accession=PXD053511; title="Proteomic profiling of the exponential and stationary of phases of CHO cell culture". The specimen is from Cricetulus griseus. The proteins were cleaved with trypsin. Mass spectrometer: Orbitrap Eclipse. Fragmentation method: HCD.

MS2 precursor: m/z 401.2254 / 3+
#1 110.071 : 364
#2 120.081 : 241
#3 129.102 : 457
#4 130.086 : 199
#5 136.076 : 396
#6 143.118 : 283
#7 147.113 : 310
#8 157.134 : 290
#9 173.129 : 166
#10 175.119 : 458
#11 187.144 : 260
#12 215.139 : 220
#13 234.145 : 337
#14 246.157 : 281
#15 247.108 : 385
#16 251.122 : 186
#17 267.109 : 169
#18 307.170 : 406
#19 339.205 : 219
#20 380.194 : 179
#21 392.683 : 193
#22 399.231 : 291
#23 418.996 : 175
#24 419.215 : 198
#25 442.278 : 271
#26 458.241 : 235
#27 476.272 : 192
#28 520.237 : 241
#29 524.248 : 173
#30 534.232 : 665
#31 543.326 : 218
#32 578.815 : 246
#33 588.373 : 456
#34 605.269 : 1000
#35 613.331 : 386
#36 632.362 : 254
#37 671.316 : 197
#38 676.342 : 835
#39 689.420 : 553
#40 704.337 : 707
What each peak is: 147.113 y1 +K | 234.145 y2 +S | 476.272 y4 +EI | 613.331 y5 +H | 307.170 y5^2+ | 399.231 y7^2+ +AI | 129.102 y1-18 | 130.086 y1-17 | 458.241 b4-18 | 419.215 b7-18^2+ | 380.194 IHE internal | 110.071 immonium H | 136.076 immonium Y
Peptide: QYLAIHEISK
Chance of being right: 0.99
PTMs: none | Elemental formula: C55H88N14O16 | Calculated mass: 1200.6503 Da | Precursor error: +3.4 ppm | Explained intensity: 30% | Measured neutral mass: 1200.654 Da | Order not fixed by the main ion series: Q1-L3, A4-I5, E7-I8